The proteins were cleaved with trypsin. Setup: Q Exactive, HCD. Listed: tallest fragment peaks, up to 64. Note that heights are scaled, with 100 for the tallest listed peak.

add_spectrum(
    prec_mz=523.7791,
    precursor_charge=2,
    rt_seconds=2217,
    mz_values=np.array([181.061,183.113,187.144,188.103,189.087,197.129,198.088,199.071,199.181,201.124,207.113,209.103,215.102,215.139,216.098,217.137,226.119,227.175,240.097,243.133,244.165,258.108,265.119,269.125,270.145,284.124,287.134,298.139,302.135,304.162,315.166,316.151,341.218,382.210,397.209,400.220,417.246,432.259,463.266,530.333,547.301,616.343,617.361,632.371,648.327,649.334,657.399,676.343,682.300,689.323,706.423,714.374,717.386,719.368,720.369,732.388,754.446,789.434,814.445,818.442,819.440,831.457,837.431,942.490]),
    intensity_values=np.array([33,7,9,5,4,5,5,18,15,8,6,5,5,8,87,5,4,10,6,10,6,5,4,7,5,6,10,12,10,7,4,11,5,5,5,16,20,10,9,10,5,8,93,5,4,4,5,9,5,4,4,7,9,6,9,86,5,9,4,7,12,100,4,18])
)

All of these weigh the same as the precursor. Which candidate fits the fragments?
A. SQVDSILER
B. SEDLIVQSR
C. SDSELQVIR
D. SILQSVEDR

Candidate A. Count of matched b and y ions: 8 for A, 0 for B, 0 for C and 1 for D.

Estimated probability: 0.99
Peak assignments: {"304.162": "y_2", "417.246": "y_3", "530.333": "y_4", "617.361": "y_5", "732.388": "y_6", "831.457": "y_7", "216.098": "b_2", "315.166": "b_3", "287.134": "y_2-17", "400.220": "y_3-17", "714.374": "y_6-18", "942.490": "y_8-17", "198.088": "b_2-18", "199.071": "b_2-17", "298.139": "b_3-17", "188.103": "a_2", "183.113": "SI-18 internal", "199.181": "IL-28 internal", "201.124": "SI internal", "215.102": "VD internal", "215.139": "LE-28 internal", "227.175": "IL internal", "243.133": "LE internal", "284.124": "VDS-18 internal", "302.135": "VDS internal", "316.151": "DSI internal"}